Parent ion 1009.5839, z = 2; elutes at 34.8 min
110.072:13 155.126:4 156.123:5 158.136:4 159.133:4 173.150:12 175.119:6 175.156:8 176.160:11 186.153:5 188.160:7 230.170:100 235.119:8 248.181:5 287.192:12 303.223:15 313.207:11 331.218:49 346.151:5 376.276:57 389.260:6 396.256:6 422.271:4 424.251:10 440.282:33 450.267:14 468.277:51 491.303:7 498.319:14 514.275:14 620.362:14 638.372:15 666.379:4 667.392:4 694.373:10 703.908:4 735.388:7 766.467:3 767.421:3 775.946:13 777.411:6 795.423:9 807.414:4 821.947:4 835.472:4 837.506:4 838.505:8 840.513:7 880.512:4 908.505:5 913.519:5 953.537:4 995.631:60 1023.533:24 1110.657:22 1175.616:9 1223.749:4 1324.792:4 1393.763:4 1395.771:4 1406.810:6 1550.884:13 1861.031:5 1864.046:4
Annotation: {"110.072": "Imm-H", "230.170": "intact tag", "235.119": "HP internal", "303.223": "a1", "331.218": "b1", "376.276": "y1", "440.282": "a2", "450.267": "b2-18", "468.277": "b2", "491.303": "y2", "620.362": "y3-18", "638.372": "y3", "666.379": "a4", "694.373": "b4", "735.388": "DK(+229.16)FD internal", "767.421": "a5", "775.946": "y9^2", "777.411": "b5-18", "795.423": "b5", "821.947": "b10^2", "835.472": "y10-18^2", "880.512": "a6", "908.505": "b6", "913.519": "PETLDK(+229.16) internal", "995.631": "y4", "1023.533": "b7", "1110.657": "y5", "1223.749": "y6", "1324.792": "y7", "1550.884": "y9"}
Match: (+229.16)-THPETLDK(+229.16)FDK(+229.16), probability 0.99
PTMs: a TMT 6/10/11-plex tag on the N-terminus, a TMT 6/10/11-plex tag on K8 and a TMT 6/10/11-plex tag on K11 | Formula: C83[13C]12H151N18[15N]3O26 | Error: +3.9 ppm | Explained intensity: 72% | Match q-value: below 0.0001 | Protein's organism: Mus musculus | Order not fixed by the main ion series: P3-E4

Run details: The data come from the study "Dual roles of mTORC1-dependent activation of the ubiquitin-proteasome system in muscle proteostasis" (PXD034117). The sample derives from Mus musculus. Enzymatic digestion was performed using trypsin. MS instrument: Q Exactive HF.